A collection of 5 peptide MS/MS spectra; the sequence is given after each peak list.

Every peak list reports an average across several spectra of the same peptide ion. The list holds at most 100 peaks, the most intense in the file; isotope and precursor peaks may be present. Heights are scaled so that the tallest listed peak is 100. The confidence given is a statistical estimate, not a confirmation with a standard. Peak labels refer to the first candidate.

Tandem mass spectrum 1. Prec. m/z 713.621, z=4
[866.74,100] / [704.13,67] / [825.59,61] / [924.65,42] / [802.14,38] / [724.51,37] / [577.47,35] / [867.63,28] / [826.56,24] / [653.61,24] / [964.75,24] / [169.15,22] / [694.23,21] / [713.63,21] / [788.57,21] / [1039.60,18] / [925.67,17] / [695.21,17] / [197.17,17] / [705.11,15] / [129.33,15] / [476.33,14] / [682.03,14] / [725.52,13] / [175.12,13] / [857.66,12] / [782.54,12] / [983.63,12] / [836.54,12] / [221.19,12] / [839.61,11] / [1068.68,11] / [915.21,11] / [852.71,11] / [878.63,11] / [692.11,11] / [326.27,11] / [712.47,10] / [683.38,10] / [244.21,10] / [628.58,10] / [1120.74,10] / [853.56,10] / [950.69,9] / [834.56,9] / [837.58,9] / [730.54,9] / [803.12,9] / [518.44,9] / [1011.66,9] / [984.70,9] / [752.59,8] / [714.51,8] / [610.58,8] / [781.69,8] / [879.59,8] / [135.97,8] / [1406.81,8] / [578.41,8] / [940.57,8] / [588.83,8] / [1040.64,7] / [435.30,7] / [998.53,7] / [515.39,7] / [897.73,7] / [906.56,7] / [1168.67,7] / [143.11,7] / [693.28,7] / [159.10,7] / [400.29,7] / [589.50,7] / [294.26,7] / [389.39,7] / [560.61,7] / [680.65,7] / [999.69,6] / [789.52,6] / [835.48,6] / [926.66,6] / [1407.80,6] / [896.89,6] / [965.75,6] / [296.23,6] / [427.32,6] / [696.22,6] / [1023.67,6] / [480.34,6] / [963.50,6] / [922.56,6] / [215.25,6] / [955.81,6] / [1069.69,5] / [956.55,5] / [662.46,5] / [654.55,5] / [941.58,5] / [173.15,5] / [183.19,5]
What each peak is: 175.12 (y1); 389.39 (y3); 476.33 (y4); 577.47 (y5); 724.51 (y6); 825.59 (y7); 924.65 (y8); 1023.67 (y9); 1120.74 (y10); 435.30 (b3); 683.38 (b5); 782.54 (b6); 427.32 (b7(2+)); 940.57 (b8); 1039.60 (b9); 653.61 (b11(2+)); 1406.81 (b12); 704.13 (b12(2+)); 752.59 (b13(2+)); 802.14 (b14(2+)); 866.74 (b15(2+)); 915.21 (b16(2+)); 610.58 (b16(3+)); 964.75 (b17(2+)); 836.54 (b7-NH3); 922.56 (b8-H2O); 857.66 (b15-H2O(2+)); 1011.66 (a9); 578.41 (y5+i); 725.52 (y6+i); 826.56 (y7+i); 925.67 (y8+i); 941.58 (b8+i); 1040.64 (b9+i); 1407.80 (b12+i)
Sequence: RYDTFVASVHETPVEPVVTFTSLTR
Estimated probability: 0.99
Alternatives: nothing close
Backbone bonds with an ion: 19 of 24

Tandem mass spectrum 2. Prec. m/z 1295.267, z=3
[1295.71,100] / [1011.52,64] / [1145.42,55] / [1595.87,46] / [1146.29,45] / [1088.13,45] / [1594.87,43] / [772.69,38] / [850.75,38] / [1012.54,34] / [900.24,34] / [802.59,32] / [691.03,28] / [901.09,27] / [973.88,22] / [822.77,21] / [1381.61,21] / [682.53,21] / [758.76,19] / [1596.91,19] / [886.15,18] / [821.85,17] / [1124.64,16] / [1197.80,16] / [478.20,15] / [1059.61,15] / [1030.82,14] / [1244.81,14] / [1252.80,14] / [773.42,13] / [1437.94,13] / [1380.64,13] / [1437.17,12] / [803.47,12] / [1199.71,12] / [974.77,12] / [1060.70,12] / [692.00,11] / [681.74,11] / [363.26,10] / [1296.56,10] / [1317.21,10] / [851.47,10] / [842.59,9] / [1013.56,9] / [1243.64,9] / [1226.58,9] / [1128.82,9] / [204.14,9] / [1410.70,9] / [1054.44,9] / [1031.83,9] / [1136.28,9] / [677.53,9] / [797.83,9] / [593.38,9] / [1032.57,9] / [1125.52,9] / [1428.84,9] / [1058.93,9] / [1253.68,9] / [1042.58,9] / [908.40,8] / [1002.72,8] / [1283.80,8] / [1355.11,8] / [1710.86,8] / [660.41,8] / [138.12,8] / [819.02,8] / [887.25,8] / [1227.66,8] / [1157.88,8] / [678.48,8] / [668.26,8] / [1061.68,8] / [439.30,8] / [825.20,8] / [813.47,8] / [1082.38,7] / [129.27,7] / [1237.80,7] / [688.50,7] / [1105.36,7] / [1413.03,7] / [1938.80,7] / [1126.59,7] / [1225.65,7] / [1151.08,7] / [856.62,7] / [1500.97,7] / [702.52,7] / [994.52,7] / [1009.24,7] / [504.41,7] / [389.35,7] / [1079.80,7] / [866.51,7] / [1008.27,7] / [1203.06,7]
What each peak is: 363.26 (y3); 478.20 (y4); 593.38 (y5); 1011.52 (y9); 1124.64 (y10); 677.53 (y12(2+)); 1410.70 (y13); 1594.87 (y15); 1413.03 (y26(2+)); 504.41 (b4); 688.50 (b6); 1381.61 (b12); 772.69 (b13(2+)); 822.77 (b14(2+)); 850.75 (b15(2+)); 973.88 (b17(2+)); 1030.82 (b18(2+)); 1088.13 (b19(2+)); 1145.42 (b20(2+)); 1237.80 (b22(2+)); 1380.64 (b25(2+)); 1437.17 (b26(2+)); 994.52 (y9-NH3); 1042.58 (b9-H2O); 1226.58 (b11-H2O); 129.27 (a1); 389.35 (a3); 660.41 (a6); 1032.57 (a9); 900.24 (b8 or b16(2+)); 1012.54 (y9+i); 1125.52 (y10+i); 1595.87 (y15+i)
Sequence: RFISPSN(+0.98)PC(+57.02)PSHYVGVFLDDPSGTQLPSYADDTSR
Estimated probability: 0.98
Alternatives: nothing close
Backbone bonds with an ion: 18 of 34

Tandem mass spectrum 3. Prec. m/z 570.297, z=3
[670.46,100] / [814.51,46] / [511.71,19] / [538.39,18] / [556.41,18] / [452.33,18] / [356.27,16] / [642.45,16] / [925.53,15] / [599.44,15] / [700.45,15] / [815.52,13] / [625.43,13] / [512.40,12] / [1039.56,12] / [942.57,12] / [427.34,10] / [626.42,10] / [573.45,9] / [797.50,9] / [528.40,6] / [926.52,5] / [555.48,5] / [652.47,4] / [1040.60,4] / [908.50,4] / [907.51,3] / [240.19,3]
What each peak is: 452.33 (y4); 599.44 (y5); 700.45 (y6); 814.51 (y7); 942.57 (y8); 1039.56 (y9); 356.27 (b3); 556.41 (b5); 670.46 (b6); 797.50 (y7-NH3); 925.53 (y8-NH3); 538.39 (b5-H2O); 652.47 (b6-H2O); 427.34 (a4); 528.40 (a5); 642.45 (a6); 815.52 (y7+i); 926.52 (y8-NH3+i); 1040.60 (y9+i)
Sequence: RQAVTNPQNTFFGTK
Estimated probability: 0.99
Alternatives: nothing close
Backbone bonds with an ion: 8 of 14

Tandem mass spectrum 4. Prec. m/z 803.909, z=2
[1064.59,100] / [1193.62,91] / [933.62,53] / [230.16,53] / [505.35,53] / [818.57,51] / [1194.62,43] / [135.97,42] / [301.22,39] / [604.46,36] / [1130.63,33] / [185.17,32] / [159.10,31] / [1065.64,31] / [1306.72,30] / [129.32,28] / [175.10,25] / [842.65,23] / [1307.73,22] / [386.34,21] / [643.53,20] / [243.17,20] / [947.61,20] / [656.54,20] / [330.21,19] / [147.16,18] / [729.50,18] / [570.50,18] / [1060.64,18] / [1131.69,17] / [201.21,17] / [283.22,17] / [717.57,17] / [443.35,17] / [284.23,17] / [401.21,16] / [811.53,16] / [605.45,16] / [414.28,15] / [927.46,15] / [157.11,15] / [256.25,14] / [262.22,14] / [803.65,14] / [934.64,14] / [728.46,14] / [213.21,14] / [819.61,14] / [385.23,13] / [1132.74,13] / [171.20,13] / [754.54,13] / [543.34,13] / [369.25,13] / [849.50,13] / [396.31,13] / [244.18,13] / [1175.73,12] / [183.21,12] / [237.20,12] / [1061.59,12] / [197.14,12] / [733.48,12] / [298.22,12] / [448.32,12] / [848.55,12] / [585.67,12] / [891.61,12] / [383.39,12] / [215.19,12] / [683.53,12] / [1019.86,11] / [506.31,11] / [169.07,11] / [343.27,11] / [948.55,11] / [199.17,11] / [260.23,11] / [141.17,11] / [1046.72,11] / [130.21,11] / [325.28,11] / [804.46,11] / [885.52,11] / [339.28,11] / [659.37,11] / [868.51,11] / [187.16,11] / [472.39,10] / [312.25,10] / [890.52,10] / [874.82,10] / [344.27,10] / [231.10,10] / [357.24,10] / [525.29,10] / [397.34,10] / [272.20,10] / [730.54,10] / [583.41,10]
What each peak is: 175.10 (y1); 262.22 (y2); 448.32 (y4); 505.35 (y5); 604.46 (y6); 717.57 (y7); 818.57 (y8); 933.62 (y9); 1064.59 (y10); 1193.62 (y11); 1306.72 (y12); 159.10 (b2); 230.16 (b3); 301.22 (b4); 414.28 (b5); 543.34 (b6); 890.52 (b9); 157.11 (y1-H2O); 343.27 (y3-H2O); 141.17 (b2-H2O); 283.22 (b4-H2O); 396.31 (b5-H2O); 525.29 (b6-H2O); 386.34 (a5); 506.31 (y5+i); 605.45 (y6+i); 819.61 (y8+i); 934.64 (y9+i); 1065.64 (y10+i); 1194.62 (y11+i); 1307.73 (y12+i)
Sequence: SAAALEMDTLVGSVSR
Estimated probability: 0.99
Alternatives: nothing close
Backbone bonds with an ion: 13 of 15

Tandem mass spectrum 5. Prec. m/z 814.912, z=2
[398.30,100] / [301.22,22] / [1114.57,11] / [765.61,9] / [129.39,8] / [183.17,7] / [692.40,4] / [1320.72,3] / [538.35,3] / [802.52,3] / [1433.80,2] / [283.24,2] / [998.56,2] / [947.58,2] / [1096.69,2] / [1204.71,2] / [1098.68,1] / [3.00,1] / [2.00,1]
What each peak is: 301.22 (y3); 398.30 (y4); 538.35 (y10(2+)); 1204.71 (y11); 765.61 (y14(2+)); 802.52 (b7); 129.39 (y1-H2O); 283.24 (y3-H2O); 1114.57 (b10-H2O)
Sequence: VPLDETFNESVPPGK
Estimated probability: 0.90
Alternatives: nothing close
Backbone bonds with an ion: 6 of 14

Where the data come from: The sample is from Zea mays. Fragment ions were generated by HCD. MS2 resolution: low (0.5 m/z tolerance).